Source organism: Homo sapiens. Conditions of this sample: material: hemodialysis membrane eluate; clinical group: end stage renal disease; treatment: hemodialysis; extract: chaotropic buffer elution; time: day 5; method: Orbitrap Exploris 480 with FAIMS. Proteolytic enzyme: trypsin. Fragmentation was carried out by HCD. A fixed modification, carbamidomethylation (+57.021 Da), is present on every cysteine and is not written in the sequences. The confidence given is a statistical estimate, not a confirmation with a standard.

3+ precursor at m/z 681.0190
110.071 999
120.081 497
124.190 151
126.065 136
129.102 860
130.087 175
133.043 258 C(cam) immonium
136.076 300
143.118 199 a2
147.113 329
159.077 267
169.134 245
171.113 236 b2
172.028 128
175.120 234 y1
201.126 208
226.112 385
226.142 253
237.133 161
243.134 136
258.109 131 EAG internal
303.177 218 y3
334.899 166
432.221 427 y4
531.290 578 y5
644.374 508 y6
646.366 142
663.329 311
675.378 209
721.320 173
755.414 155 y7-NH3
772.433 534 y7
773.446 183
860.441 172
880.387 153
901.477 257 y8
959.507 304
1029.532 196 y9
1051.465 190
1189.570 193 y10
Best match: VAPTISSPVCQEQLVEAGR [99%]
Molecular formula: C86H145N25O30S; Theoretical neutral mass: 2040.0310 Da; Precursor error: +2.0 ppm; Cleavages seen: 10 of 18; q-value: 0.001; Taxon: Homo sapiens; Measured neutral mass: 2040.035 Da; Peptide ends: one end was not made by the enzyme; Order not shown by the fragments: V1-A2, P3-V9, A17-G18